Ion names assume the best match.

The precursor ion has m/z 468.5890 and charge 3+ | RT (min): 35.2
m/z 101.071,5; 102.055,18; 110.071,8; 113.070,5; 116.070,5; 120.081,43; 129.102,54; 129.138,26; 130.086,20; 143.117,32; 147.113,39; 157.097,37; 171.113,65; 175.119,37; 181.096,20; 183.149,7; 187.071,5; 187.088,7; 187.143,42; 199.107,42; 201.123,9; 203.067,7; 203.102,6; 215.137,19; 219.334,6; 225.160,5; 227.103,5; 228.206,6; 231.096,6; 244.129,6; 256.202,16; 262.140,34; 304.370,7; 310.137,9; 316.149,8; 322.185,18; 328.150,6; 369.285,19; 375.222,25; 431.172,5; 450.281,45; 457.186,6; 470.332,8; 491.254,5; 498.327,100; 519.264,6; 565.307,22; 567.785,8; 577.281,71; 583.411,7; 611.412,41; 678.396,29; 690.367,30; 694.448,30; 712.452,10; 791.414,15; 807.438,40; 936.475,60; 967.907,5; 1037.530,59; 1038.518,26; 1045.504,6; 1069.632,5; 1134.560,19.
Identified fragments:
102.055 imm. E
120.081 imm. F
129.102 a2+
157.097 b2+
175.119 y1+
310.137 int PTE-H2O
322.185 y2+
328.150 int PTE
450.281 y3+
519.264 y8++
565.307 y4+
567.785 y9++
678.396 y5+
807.438 y6+
936.475 y7+
1037.530 y8+
1134.560 y9+
Top candidate: VGLPTEELDKFR [99%]
PTMs: none
Formula: C63H102N16O20
Calculated mass: 1402.7456 Da
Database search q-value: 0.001
Source protein: Kinesin-like protein (PCOR1329_LOCUS17850, A0ABN9R5T4)
Protein positions: 459-470
Residues whose order the peaks leave open: V1-G2

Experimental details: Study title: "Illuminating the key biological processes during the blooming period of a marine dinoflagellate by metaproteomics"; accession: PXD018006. Species of origin: Prorocentrum donghaiense. Metaproteomic comparison of field-collected cells of the bloom-forming marine dinoflagellate Prorocentrum donghaiense at non-bloom, mid-bloom and late-bloom stages, asking how high biomass growth is sustained under low CO2 and inorganic nutrients. The deposited runs appear to be high-pH fractions of peptide samples. The digest was prepared with trypsin. Instrument: Q Exactive HF (fragmentation by HCD).